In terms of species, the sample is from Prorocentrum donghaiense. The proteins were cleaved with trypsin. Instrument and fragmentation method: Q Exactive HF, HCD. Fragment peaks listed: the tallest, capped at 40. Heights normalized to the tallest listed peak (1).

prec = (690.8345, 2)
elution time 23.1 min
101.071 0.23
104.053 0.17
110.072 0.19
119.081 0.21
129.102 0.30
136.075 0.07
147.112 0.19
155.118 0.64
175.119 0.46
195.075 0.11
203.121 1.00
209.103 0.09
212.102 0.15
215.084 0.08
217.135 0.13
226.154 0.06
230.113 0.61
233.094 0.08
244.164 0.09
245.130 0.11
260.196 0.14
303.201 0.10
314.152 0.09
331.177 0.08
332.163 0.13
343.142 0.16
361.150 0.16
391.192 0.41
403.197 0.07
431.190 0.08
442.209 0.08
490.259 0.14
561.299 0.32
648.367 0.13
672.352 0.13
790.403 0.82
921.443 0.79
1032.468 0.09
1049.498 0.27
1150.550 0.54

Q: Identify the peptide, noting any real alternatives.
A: VMTQMTQAVSER, 0.99

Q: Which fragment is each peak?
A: 175.119 -> y1, 391.192 -> y3, 490.259 -> y4, 561.299 -> y5, 790.403 -> y7, 921.443 -> y8, 1049.498 -> y9, 1150.550 -> y10, 332.163 -> b3, 1032.468 -> y9-NH3, 314.152 -> b3-H2O, 442.209 -> b4-H2O, 203.121 -> a2, 212.102 -> internal-TQ-H2O, 215.084 -> internal-MT-H2O, 230.113 -> internal-TQ, 233.094 -> internal-MT, 343.142 -> internal-MTQ-H2O, 361.150 -> internal-MTQ, 101.071 -> imm Q, 104.053 -> imm M

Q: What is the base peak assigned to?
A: m/z: 203.121 | Ion: a2 | Description: the first 2 residues (VM), charge 1+, minus CO

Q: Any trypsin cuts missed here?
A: It has none.

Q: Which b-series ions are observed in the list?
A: b3.